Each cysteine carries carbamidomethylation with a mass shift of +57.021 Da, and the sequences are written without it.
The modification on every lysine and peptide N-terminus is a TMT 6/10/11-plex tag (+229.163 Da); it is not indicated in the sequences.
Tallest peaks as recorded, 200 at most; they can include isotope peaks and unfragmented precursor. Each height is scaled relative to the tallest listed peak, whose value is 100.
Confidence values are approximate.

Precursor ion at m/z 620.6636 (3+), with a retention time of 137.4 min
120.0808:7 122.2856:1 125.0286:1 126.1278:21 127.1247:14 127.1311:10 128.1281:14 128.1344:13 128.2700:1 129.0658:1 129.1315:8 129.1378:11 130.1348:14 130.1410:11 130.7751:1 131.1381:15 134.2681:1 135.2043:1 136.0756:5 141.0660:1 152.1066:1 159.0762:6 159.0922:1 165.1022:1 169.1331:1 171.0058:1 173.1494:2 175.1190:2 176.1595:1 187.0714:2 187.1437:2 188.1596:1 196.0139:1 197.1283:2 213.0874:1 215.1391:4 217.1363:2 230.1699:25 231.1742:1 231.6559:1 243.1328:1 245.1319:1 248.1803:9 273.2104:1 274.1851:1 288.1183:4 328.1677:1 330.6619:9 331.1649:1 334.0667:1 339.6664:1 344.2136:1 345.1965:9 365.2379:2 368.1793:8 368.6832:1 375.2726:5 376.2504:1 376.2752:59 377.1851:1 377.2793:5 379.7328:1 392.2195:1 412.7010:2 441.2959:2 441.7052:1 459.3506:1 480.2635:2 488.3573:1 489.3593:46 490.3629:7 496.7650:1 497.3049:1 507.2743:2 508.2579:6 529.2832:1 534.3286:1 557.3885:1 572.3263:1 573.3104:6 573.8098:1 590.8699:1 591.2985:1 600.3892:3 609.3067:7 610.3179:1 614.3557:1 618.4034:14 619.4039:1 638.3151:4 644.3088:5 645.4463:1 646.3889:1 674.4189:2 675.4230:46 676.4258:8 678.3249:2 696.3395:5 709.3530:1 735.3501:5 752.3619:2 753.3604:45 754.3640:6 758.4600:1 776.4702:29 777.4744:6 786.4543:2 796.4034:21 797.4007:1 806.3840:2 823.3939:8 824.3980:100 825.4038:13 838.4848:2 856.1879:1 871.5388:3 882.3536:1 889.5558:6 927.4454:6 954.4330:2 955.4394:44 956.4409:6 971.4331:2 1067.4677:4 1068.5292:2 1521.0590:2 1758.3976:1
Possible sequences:
- DYTSGAM(ox)LTGELK [99%]
PTMs: oxidation on M7
Formula: C75[13C]8H136N16[15N]2O27S
Theoretical neutral mass: 1858.9752 Da
Error: -3.4 ppm
Bond coverage: 12 of 12
Source protein: Tryptophan--tRNA ligase, cytoplasmic (WARS1, P23381)
Stretches of unproven order: none
Fragment annotation: 126.1278 [reporter ion] | 127.1247 [reporter ion] | 127.1311 [reporter ion] | 128.1281 [reporter ion] | 128.1344 [reporter ion] | 129.0658 [internal GA] | 129.1315 [reporter ion] | 129.1378 [reporter ion] | 130.1348 [reporter ion] | 130.1410 [reporter ion] | 131.1381 [reporter ion] | 136.0756 [Y immonium] | 141.0660 [internal TG-H2O] | 159.0762 [internal TG] | 187.0714 [internal GE] | 187.1437 [internal LT-CO] | 197.1283 [internal LT-H2O] | 215.1391 [internal LT] | 230.1699 [whole tag] | 231.1742 [whole tag isotope] | 243.1328 [internal EL] | 288.1183 [internal TGE] | 345.1965 [b1] | 376.2752 [y1] | 377.2793 [y1 isotope] | 379.7328 [y5-H2O++] | 480.2635 [a2] | 489.3593 [y2] | 490.3629 [y2 isotope] | 508.2579 [b2] | 591.2985 [b3-H2O] | 600.3892 [y3-H2O] | 609.3067 [b3] | 618.4034 [y3] | 619.4039 [y3 isotope] | 675.4230 [y4] | 676.4258 [y4 isotope] | 678.3249 [b4-H2O] | 696.3395 [b4] | 735.3501 [b5-H2O] | 753.3604 [b5] | 754.3640 [b5 isotope] | 758.4600 [y5-H2O] | 776.4702 [y5] | 777.4744 [y5 isotope] | 796.4034 [a6] | 797.4007 [a6 isotope] | 806.3840 [b6-H2O] | 824.3980 [b6] | 825.4038 [b6 isotope] | 871.5388 [y6-H2O] | 889.5558 [y6] | 971.4331 [b7]

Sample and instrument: Taxon: Homo sapiens. The sample: material: lung tissue; clinical group: never-smoker lung adenocarcinoma without EGFR or ALK alteration; extract: tryptic peptides, high-pH reversed-phase fraction, global proteome; fraction: 12. The protease here was trypsin. Data were collected with HCD fragmentation on Q Exactive.